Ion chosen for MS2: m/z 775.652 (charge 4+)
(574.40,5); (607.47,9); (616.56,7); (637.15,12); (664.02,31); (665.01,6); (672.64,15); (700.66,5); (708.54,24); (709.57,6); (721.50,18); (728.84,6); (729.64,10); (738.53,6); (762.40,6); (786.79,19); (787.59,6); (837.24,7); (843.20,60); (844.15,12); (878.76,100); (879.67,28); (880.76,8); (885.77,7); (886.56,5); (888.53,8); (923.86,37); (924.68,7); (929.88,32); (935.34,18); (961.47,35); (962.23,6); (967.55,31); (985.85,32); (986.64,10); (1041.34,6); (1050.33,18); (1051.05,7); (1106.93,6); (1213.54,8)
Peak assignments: y11++ at 637.15; b13++ at 708.54; y13++ at 728.84; y14++ at 786.79; y15++ at 843.20; y16++ at 878.76; b8+ at 888.53; y25+++ at 929.88; y17++ at 935.34; y26+++ at 967.55; y18++ at 985.85; y19++ at 1050.33; y20++ at 1106.93; b11-H2O+ at 1213.54
Leading candidate: SLIMEDAQIETLALDIADALRQDQLDAK (near certain, 99%)
Modified residues: none
Molecular formula: C132H223N35O48S
Calculated mass: 3098.5805 Da
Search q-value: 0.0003

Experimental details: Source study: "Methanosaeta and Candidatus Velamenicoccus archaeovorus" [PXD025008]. Sample conditions: run type: fraction series; organism: Methanosaeta and Candidatus Velamenicoccus archaeovorus (enrichment culture); material: cells; medium: methanogenic medium with limonene as carbon source; fraction: gel slice 10. Peptides were produced with trypsin as the protease. Acquisition: CID on LTQ Orbitrap Velos. Expect fragment mass errors of up to 0.5 m/z.